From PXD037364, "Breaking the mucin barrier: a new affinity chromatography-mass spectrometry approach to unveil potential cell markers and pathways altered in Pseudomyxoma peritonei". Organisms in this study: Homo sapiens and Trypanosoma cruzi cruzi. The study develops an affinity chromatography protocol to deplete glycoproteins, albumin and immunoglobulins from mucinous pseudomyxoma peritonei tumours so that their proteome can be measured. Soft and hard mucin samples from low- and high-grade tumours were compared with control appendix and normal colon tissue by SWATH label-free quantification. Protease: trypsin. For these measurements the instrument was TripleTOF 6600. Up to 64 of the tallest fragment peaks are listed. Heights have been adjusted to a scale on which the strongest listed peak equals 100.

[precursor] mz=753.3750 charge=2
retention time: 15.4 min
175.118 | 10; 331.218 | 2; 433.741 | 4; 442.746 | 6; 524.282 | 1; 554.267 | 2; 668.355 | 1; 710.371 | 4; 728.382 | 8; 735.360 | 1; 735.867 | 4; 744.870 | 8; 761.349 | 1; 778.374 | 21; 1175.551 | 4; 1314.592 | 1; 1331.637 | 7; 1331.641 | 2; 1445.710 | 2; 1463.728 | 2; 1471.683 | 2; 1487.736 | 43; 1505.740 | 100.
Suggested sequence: RYIETDPANRDR [low, 60%]
Fragment assignments:
175.118: y1
554.267: internal-PANRD
710.371: y6-H2O
728.382: y6
744.870: p-NH3²⁺
761.349: b6-NH3
778.374: b6
1314.592: b11-NH3
1331.637: b11
1505.740: p